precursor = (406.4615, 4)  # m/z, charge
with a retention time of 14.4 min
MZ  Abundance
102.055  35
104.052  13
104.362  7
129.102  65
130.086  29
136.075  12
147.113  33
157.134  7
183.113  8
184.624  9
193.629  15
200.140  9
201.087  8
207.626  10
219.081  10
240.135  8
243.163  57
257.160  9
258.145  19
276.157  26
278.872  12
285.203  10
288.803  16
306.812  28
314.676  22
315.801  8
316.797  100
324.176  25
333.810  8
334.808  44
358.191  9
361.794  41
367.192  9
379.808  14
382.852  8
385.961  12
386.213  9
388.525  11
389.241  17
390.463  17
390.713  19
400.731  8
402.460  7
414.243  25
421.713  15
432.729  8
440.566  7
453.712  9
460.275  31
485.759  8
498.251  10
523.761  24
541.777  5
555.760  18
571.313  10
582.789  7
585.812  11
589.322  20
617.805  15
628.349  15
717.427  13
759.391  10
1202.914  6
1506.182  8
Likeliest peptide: RKEVDMM[+15.9949]KEALEK - 0.98
Modified residues: oxidation on M7
Monoisotopic mass: 1621.8168 Da
Precursor error: +0.1 ppm
Intensity explained: 49%
Cleavages seen: 11 of 12
Species: Homo sapiens
Precursor neutral mass: 1621.817 Da
Residues the ladder does not order: R1-K2
Labelled peaks: 102.055 E immonium | 104.052 M immonium | 129.102 y1-H2O | 130.086 y1-NH3 | 147.113 y1 | 207.626 b3++ | 257.160 b4++ | 258.145 y2-H2O | 276.157 y2 | 285.203 b2 | 314.676 b5++ | 388.525 b9+++ | 389.241 y3 | 390.463 parent-CH4SO++++ | 390.713 parent-CH4SO++++ 13C | 400.731 y7-CH4SO++ | 414.243 b3 | 432.729 y7++ | 453.712 b7++ | 460.275 y4 | 498.251 y8++ | 523.761 y9-CH4SO++ | 555.760 y9++ | 571.313 y5-H2O | 589.322 y5 | 617.805 b10++ | 628.349 b5 | 717.427 y6 | 759.391 b6

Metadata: Organism: Homo sapiens. Digestion protease: trypsin. Fragmentation used: HCD.